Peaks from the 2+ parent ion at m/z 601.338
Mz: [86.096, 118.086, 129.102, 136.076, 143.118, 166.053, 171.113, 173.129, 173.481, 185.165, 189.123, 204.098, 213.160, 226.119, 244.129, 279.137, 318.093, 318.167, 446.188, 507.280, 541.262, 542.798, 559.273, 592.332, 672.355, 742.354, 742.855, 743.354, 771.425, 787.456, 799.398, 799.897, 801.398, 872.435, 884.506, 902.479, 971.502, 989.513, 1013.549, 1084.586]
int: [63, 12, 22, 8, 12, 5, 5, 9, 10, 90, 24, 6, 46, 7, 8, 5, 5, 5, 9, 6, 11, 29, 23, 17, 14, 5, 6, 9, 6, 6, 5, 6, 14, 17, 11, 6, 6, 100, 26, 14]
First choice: VISDDKILEAV (prob. 0.99)
Elemental formula: C53H92N12O19; Calculated monoisotopic mass: 1200.6602 Da; Cleavages seen: 7 of 10; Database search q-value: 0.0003; Protein match: Protein TASOR 2 (TASOR2, Q5VWN6); Order not shown by the fragments: V1-I2, D5-I7
Assignments: 989.513 y9, 185.165 a2, 86.096 imm. L/I, 213.160 b2, 542.798 b10++, 1013.549 b9, 189.123 y2, 592.332 precursor-H2O++, 1084.586 b10, 118.086 y1, 884.506 b8, 446.188 int(SDDK), 244.129 int(DK), 971.502 y9-H2O, 507.280 b9++, 902.479 y8, 771.425 b7, 787.456 y7, 171.113 y2-H2O, 318.167 y3, 318.093 int(SDD)

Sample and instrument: Source organism: Homo sapiens. Conditions of this sample: run type: fraction series; strain: SK-N-MC expressing HLA-A*02:01; material: cells; health: Ewing sarcoma; treatment: interferon gamma; dose: 100 IU/mL; time: 24 h; extract: HLA class I peptides (bb7.2 immunoprecipitation); fraction: 2. The peptides were not produced by a protease digestion step. Fragmentation by HCD; spectra measured on Orbitrap Fusion.